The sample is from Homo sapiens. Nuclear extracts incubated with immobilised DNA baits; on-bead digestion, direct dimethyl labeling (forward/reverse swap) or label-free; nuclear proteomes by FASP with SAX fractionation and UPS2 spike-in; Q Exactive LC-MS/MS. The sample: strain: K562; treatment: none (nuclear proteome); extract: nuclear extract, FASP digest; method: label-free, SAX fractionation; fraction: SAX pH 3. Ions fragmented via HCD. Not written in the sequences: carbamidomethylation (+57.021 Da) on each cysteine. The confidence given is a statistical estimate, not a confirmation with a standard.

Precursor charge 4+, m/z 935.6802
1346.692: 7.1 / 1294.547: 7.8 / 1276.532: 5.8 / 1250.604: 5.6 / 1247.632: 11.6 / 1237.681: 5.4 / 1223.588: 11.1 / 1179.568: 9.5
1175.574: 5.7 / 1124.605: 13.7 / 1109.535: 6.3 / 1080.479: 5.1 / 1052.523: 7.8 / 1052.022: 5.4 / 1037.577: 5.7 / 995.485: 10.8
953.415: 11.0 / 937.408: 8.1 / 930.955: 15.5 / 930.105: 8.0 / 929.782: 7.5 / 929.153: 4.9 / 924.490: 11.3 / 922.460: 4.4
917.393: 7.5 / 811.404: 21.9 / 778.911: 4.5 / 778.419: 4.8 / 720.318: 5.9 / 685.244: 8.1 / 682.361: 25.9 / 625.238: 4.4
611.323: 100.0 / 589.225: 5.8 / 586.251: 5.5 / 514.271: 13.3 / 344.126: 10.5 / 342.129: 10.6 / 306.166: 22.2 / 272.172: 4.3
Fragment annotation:
272.172,y2 +PR
514.271,y5 +GGQ
611.323,y6 +P
306.166,y6^2
682.361,y7 +A
811.404,y8 +E
924.490,y9 +L
1037.577,y10 +L
1124.605,y11 +S
1237.681,y12 +L
930.955,y18^2
995.485,y19^2 +E
1052.022,y20^2 +L
1109.535,y21^2 +D
1223.588,y23^2 +PM
929.782,y26^3 +PDE
625.238,b6
953.415,b10
1294.547,b13 +PDE
922.460,y18-17^2
720.318,b7-18
1276.532,b13-18
342.129,internal PDE
344.126,internal PMD
586.251,internal PMDLE
685.244,internal PDEPMD
1052.523,y20^2 M+1
Assignment: SASYSELGGTPDEPMDLEGAEDNHLSLLEAPGGQPR - 0.90
Mods: none
Intensity explained: 80%
Organism: Homo sapiens
Order not fixed by the main ion series: S1-E6, L7-T10, P11-E13, P14-M15, G19-H24, G32-Q34, P35-R36